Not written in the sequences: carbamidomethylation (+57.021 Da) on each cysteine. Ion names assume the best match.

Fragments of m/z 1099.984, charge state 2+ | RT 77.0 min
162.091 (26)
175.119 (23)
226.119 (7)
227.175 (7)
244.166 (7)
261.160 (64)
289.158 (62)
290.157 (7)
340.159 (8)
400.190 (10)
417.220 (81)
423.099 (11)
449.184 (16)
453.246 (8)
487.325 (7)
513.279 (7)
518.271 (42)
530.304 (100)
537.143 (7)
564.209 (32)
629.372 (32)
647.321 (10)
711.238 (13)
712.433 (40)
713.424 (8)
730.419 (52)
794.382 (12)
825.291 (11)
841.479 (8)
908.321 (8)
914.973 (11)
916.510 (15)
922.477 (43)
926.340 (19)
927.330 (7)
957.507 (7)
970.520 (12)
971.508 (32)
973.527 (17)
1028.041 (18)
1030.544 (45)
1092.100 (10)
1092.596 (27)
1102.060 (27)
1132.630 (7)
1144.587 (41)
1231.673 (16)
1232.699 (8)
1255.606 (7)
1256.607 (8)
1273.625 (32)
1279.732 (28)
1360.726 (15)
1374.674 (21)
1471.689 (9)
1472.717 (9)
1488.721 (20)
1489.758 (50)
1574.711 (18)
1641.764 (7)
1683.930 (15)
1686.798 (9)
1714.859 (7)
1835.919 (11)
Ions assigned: 175.119: y1, 261.160: a2, 289.158: b2, 400.190: y3-NH3, 417.220: y3, 423.099: int CDM[+15.9949], 449.184: b3, 513.279: y4-NH3, 530.304: y4, 537.143: int CDM[+15.9949]N, 564.209: b4, 629.372: y5, 730.419: y6, 825.291: b6, 908.321: b7-H2O, 926.340: b7, 973.527: y8, 1030.544: y9, 1144.587: y10, 1255.606: y11-H2O, 1256.607: y11-NH3, 1273.625: y11, 1374.674: y12, 1471.689: y13-NH3, 1488.721: y13
Sequence: [+26.0157]-VYCDM[+15.9949]NTENGGWTVIQNR
Estimated probability: 90%
Explained intensity: 54%
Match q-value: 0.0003
Source protein: Fibrinogen beta chain (FGB, P02675)
Residues: 268-285
Measured neutral mass: 2197.953 Da

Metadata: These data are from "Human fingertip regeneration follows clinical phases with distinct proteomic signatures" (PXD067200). Organism of origin: Homo sapiens. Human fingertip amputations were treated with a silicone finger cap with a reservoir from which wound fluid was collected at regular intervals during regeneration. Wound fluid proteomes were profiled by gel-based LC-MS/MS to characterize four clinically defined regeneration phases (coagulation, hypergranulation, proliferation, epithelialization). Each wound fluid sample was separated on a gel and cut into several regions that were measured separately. enzyme=trypsin. Measurements were performed with Q Exactive HF as the instrument.